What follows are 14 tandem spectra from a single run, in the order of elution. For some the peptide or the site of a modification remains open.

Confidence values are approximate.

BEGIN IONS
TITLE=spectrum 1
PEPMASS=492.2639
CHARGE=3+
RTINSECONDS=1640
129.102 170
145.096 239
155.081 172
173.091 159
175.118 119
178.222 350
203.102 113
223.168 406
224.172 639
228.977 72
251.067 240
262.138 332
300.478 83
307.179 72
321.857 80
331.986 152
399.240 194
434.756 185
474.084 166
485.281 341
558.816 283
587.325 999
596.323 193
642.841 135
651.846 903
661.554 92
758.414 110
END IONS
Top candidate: ATEGFTAALPGQRR
Probability: 0.99
Runners-up: none found
Calculated monoisotopic mass: 1473.7688 Da; Bond coverage: 8 of 13
Peak labels: [(145.10, "a2"), (155.08, "b2-H2O"), (173.09, "b2"), (175.12, "y1"), (307.18, "y5^2"), (399.24, "y7^2"), (434.76, "y8^2"), (485.28, "y9^2"), (558.82, "y10^2"), (587.33, "y11^2"), (596.32, "y5-NH3"), (642.84, "y12-H2O^2"), (651.85, "y12^2")]

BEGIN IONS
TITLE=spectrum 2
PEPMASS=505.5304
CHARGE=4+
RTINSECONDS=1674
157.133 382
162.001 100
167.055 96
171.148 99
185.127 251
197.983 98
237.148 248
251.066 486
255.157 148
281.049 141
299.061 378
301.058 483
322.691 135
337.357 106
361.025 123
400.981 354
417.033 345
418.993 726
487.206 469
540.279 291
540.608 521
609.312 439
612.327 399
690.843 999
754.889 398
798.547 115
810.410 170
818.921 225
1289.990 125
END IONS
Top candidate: ALVVQKYGGSSVADAERIR
Probability: 0.90
Runners-up: none found
Calculated monoisotopic mass: 2018.0909 Da; Bond coverage: 6 of 18; Source protein: Aspartokinase (ask, I7GFK4)
Peak labels: [(157.13, "a2"), (185.13, "b2"), (322.69, "y5^2"), (609.31, "y12^2"), (612.33, "y17^3"), (690.84, "y13^2"), (754.89, "y14^2"), (810.41, "y15-NH3^2"), (818.92, "y15^2")]

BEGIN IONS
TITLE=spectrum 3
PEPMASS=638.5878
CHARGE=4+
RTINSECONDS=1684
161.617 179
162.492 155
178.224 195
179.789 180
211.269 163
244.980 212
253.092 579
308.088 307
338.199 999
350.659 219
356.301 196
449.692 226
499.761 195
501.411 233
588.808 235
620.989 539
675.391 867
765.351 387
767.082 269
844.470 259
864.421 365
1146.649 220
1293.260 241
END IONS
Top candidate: DHEVAGVGVTGKPVIAGSSDPAFRGK
Probability: 0.60
Runners-up: none found
Peak labels: [(253.09, "b2"), (338.20, "y6^2"), (675.39, "y6"), (765.35, "b8"), (767.08, "y24^3"), (864.42, "b9")]

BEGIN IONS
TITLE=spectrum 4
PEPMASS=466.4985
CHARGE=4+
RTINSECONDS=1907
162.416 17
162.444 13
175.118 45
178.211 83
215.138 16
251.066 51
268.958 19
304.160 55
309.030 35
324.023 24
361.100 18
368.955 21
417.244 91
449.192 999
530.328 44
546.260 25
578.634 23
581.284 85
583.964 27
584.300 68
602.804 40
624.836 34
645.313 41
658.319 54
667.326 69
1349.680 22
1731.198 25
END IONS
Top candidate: LTERDFRDQATLIER
Probability: 0.99
Runners-up: none found
Calculated monoisotopic mass: 1861.9646 Da; Bond coverage: 8 of 14; Source protein: Uncharacterized protein (MSMEI_1229, I7F7Z3)
Peak labels: [(175.12, "y1"), (215.14, "b2"), (304.16, "y2"), (417.24, "y3"), (530.33, "y4"), (581.28, "b9^2"), (583.96, "y14^3"), (624.84, "y10^2"), (658.32, "b11-H2O^2"), (667.33, "b11^2")]

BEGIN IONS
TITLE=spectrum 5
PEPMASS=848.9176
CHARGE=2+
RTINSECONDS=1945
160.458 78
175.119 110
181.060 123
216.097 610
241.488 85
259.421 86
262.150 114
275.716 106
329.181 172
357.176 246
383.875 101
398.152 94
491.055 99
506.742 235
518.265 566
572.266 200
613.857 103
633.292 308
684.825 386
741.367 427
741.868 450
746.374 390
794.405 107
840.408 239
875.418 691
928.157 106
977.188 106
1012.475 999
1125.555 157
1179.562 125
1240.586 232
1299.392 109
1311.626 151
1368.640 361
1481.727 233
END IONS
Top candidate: SQLGADIHEIDNAASR
Probability: 0.99
Runners-up: none found
Calculated monoisotopic mass: 1695.8176 Da; Bond coverage: 12 of 15; Source protein: Fatty acid synthase (MSMEI_4637, I7GCU8)
Peak labels: [(175.12, "y1"), (216.10, "b2"), (262.15, "y2"), (329.18, "b3"), (357.18, "int(LGAD)"), (506.74, "y9^2"), (518.27, "y5"), (572.27, "b6"), (633.29, "y6"), (684.83, "y13^2"), (741.37, "y14^2"), (741.87, "y14^2 isotope"), (746.37, "y7"), (875.42, "y8"), (1012.48, "y9"), (1125.56, "y10"), (1179.56, "b11"), (1240.59, "y11"), (1311.63, "y12"), (1368.64, "y13"), (1481.73, "y14")]

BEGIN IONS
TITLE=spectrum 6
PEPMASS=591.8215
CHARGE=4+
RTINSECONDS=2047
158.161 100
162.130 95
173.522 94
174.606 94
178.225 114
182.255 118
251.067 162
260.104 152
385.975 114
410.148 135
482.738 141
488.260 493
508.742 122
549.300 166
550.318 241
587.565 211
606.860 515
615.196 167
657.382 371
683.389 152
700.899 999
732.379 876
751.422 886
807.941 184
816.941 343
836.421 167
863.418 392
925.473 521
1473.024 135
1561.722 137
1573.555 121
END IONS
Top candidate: RPYAPFMTSTLQQEAARKLR
Probability: 0.90
Runners-up: none found
Calculated monoisotopic mass: 2363.2532 Da; Bond coverage: 7 of 19; Source protein: DNA topoisomerase 1 (topA, A0R5D9)
Peak labels: [(482.74, "b8^2"), (488.26, "b4"), (550.32, "y9^2"), (587.57, "precursor-NH3^4"), (606.86, "y10^2"), (657.38, "y11^2"), (700.90, "y12^2"), (732.38, "b6"), (751.42, "y13^2"), (807.94, "y14-H2O^2"), (816.94, "y14^2"), (863.42, "b7")]

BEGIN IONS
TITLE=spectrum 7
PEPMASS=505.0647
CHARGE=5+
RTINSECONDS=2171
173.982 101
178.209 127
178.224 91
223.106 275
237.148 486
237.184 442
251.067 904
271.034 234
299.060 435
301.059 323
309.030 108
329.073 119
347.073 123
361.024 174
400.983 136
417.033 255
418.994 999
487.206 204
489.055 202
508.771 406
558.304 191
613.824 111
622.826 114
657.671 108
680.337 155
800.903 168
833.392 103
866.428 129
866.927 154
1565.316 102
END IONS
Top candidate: AVSYLQKMGLADEVATYHRVNR
Probability: 0.90
Runners-up: none found
Calculated monoisotopic mass: 2520.2907 Da; Bond coverage: 6 of 21; Source protein: Geranylgeranyl reductase (MSMEI_0998, I7G7T9)
Peak labels: [(508.77, "y8^2"), (558.30, "y9^2"), (613.82, "y10-H2O^2"), (622.83, "y10^2"), (680.34, "y11^2"), (800.90, "y14^2"), (866.43, "y15^2"), (866.93, "y15^2 isotope")]

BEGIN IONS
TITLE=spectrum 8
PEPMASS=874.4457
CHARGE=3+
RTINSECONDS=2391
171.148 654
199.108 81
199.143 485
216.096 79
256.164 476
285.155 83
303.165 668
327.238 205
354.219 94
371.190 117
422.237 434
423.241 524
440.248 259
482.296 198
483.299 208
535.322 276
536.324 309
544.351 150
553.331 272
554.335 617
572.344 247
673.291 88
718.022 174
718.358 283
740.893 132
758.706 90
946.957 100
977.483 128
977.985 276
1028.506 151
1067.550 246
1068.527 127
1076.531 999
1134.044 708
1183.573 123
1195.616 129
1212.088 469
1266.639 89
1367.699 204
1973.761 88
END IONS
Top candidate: VVGVDPTTNEEITAQNGRYGPYLK
Probability: 0.90
Runners-up: none found
Calculated monoisotopic mass: 2620.3133 Da; Bond coverage: 9 of 23; Source protein: DNA topoisomerase 1 (topA, A0R5D9)
Peak labels: [(171.15, "a2"), (199.11, "int(PT)"), (199.14, "b2"), (216.10, "int(TN)"), (256.16, "b3"), (371.19, "int(VGVD)"), (740.89, "y13^2"), (977.48, "y17^2"), (977.99, "y17^2 isotope"), (1067.55, "y9"), (1076.53, "y19^2"), (1134.04, "y20^2"), (1183.57, "y21^2"), (1195.62, "y10"), (1212.09, "y22^2"), (1367.70, "y12")]

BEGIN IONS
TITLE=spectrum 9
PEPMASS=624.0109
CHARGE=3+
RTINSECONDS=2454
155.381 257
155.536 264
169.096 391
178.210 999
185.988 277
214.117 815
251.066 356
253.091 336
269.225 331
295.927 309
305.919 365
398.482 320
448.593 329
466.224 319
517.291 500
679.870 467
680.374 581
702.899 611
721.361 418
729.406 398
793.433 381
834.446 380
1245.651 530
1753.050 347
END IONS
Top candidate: AAAAQVLPDAKLAAFEQR
Probability: 0.90
Runners-up: none found
Calculated monoisotopic mass: 1869.0108 Da; Bond coverage: 8 of 17
Peak labels: [(214.12, "b3"), (517.29, "y9^2"), (679.87, "y12^2"), (680.37, "y12^2 isotope"), (721.36, "y6"), (729.41, "y13^2"), (793.43, "y14^2"), (834.45, "y7"), (1245.65, "y11")]

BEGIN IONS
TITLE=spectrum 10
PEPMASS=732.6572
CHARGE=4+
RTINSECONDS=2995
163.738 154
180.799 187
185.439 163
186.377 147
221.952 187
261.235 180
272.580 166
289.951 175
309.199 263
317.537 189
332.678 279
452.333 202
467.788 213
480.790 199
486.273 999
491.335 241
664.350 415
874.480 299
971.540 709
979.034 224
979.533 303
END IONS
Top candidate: LAEVAGELIDKLHTGGPAALPPLPHSAPR
Probability: 0.60
Runners-up: none found
Peak labels: [(332.68, "y6^2"), (486.27, "y9^2"), (664.35, "y6"), (874.48, "y8"), (971.54, "y9"), (979.03, "b20^2"), (979.53, "b20^2 isotope")]

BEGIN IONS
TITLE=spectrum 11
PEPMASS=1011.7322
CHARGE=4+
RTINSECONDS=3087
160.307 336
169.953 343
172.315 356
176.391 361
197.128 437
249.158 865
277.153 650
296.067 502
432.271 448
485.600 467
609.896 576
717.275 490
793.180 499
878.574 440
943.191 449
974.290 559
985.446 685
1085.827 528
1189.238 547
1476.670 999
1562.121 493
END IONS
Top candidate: IYFGPVISNTPADYAIVGKTGDTDREYDYETNTETK
Probability: 0.60
Runners-up: none found
Peak labels: [(249.16, "a2"), (277.15, "b2"), (985.45, "y8"), (1476.67, "y26^2")]

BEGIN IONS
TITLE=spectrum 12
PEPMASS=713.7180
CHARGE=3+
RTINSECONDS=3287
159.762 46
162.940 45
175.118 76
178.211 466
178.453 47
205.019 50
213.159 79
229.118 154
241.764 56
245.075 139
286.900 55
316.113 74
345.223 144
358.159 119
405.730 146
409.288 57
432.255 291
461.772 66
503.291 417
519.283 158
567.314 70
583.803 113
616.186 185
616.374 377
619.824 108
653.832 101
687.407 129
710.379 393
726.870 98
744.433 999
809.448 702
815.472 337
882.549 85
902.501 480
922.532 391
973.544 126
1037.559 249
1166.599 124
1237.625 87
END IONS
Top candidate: RPDEVLVLDEASAGALASGLR
Probability: 0.99
Runners-up: none found
Calculated monoisotopic mass: 2138.1331 Da; Bond coverage: 14 of 20; Source protein: DNA topoisomerase 1 (topA, A0R5D9)
Peak labels: [(175.12, "y1"), (213.16, "int(VL)"), (229.12, "int(EV)"), (245.08, "int(DE)"), (316.11, "int(DEA)"), (345.22, "y3"), (358.16, "int(LDE)"), (432.26, "y4"), (461.77, "b8^2"), (503.29, "y5"), (519.28, "b9^2"), (583.80, "b10^2"), (616.37, "y6"), (653.83, "b12-H2O^2"), (687.41, "y7"), (710.38, "b6"), (726.87, "b14^2"), (744.43, "y8"), (809.45, "b7"), (815.47, "y9"), (902.50, "y10"), (922.53, "b8"), (973.54, "y11"), (1037.56, "b9"), (1166.60, "b10")]

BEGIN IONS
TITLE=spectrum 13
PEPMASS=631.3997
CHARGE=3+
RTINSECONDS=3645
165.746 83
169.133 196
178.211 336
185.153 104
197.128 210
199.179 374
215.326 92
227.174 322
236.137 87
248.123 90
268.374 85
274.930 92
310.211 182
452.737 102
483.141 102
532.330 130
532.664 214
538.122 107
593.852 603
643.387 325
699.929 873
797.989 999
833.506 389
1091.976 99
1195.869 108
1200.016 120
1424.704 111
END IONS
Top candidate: LLAPVLVPVVYRAAIAAR
Probability: 0.90
Runners-up: none found
Calculated monoisotopic mass: 1891.1771 Da; Bond coverage: 5 of 17; Source protein: Uncharacterized protein (MSMEG_6434, A0R659)
Peak labels: [(169.13, "int(PV-CO)"), (197.13, "int(PV)"), (199.18, "a2"), (227.17, "b2"), (310.21, "int(PVL)"), (532.33, "y15^3"), (532.66, "y15^3 isotope"), (593.85, "y11^2"), (643.39, "y12^2"), (699.93, "y13^2"), (797.99, "y15^2"), (833.51, "y16^2")]

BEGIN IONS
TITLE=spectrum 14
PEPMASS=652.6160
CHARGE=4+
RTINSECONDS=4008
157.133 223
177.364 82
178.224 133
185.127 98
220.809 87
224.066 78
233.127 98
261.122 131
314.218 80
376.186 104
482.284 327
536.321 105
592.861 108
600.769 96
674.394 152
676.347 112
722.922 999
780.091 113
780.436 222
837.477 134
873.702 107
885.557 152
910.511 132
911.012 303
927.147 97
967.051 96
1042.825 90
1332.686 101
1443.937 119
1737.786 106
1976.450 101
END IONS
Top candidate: AIQFNTLFLDPYLWKLQVGGKR
Probability: 0.90
Runners-up: none found
Calculated monoisotopic mass: 2606.4373 Da; Bond coverage: 9 of 21; Source protein: Fatty acid synthase (MSMEI_4637, I7GCU8)
Peak labels: [(157.13, "a2"), (185.13, "b2"), (233.13, "int(PY-CO)"), (261.12, "int(PY)"), (376.19, "int(FLD)"), (482.28, "y12^3"), (536.32, "y9^2"), (592.86, "y10^2"), (674.39, "y11^2"), (722.92, "y12^2"), (780.44, "y13^2"), (885.56, "y8"), (910.51, "y15^2"), (967.05, "y16^2")]

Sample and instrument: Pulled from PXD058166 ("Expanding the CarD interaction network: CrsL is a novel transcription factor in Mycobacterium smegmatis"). The sample is from Mycolicibacterium smegmatis. Anti-FLAG M2 resin immunoprecipitation from lysates, elution with 3x FLAG peptide, tryptic digestion; nanoLC on Acclaim PepMap100 50 cm column coupled to Orbitrap Fusion Lumos, label-free. Sample details: material: cells; genotype: wild type (untagged); time: exponential phase (6 h); medium: Middlebrook 7H9 with 0.2% glycerol and 0.05% Tween 80; extract: anti-FLAG immunoprecipitation eluate. enzyme=trypsin. The fragmentation method was HCD, and the measurements were made on Orbitrap Fusion Lumos.